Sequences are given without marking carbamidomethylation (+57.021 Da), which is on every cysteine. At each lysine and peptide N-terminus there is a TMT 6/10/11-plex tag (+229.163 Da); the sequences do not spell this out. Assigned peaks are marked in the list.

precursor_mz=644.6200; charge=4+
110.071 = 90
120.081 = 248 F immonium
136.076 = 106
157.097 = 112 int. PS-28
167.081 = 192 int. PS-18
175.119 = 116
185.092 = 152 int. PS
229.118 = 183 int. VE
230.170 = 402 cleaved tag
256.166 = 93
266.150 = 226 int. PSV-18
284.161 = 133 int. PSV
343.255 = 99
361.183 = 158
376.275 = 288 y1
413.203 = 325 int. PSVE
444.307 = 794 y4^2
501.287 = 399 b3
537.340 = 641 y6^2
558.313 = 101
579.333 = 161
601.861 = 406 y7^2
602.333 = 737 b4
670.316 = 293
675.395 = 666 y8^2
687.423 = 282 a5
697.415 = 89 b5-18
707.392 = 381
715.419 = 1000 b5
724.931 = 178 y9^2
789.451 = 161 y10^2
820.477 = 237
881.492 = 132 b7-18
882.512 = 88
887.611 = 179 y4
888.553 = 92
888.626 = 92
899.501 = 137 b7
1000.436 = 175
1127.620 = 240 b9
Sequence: VGDTIPSVEVFEGEPGKK
Confidence: confident
Modifications: only the fixed ones | Chemical formula: C108[13C]12H194N23[15N]3O35 | Theoretical neutral mass: 2574.4514 Da | Error: -0.2 ppm | Explained intensity: 78% | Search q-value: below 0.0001 | Protein: Peroxiredoxin-5, mitochondrial (Prdx5, Q9R063) | Taxon: Rattus norvegicus

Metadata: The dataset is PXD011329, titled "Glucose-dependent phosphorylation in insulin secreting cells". The material is from Rattus norvegicus. RIPA lysis, TCEP reduction, iodoacetamide alkylation, methanol/chloroform precipitation, trypsin/LysC digestion, TMT10plex labelling and pooling, TiO2 phosphopeptide enrichment; nano RP-LC MS/MS on an LTQ Orbitrap Elite with C18 PepMap columns. Conditions of this sample: strain: INS-1E; material: cell lysate; medium: Krebs-Ringer bicarbonate HEPES buffer; multiplexed conditions: high glucose 16.7 mM and low glucose 2.5 mM at 5, 30 and 60 min. Proteolysis was carried out with trypsin. Spectrometer: LTQ Orbitrap Elite.